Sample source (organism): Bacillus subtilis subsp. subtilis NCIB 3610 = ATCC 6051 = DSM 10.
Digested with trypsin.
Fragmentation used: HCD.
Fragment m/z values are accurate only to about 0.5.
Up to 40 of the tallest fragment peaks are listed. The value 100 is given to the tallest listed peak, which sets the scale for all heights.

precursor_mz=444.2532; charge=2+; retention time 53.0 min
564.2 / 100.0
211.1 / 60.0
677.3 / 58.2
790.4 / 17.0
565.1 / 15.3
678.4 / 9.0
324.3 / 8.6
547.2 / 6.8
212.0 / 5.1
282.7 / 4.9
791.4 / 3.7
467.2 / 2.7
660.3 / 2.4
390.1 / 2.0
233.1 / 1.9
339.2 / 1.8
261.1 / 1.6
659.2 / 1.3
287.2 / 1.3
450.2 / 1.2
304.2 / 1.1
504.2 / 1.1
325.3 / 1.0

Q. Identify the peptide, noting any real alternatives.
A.
1. PIIPYER 99%

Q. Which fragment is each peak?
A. 211.1 [b2], 282.7 [y4^2], 324.3 [b3], 467.2 [y3], 547.2 [y4-NH3], 564.2 [y4], 565.1 [y4 iso1], 660.3 [y5-NH3], 677.3 [y5], 678.4 [y5 iso1], 790.4 [y6], 791.4 [y6 iso1]

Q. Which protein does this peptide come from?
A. Antilisterial bacteriocin subtilosin biosynthesis protein AlbA (albA, P71011), residues 332 to 338.

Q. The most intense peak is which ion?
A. m/z 564.2 is assigned as y4, that is, the last 4 residues (PYER), charge 1+.

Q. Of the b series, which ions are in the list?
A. b2 and b3.

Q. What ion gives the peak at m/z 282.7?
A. m/z 282.7 corresponds to y4^2, i.e. the last 4 residues (PYER), charge 2+.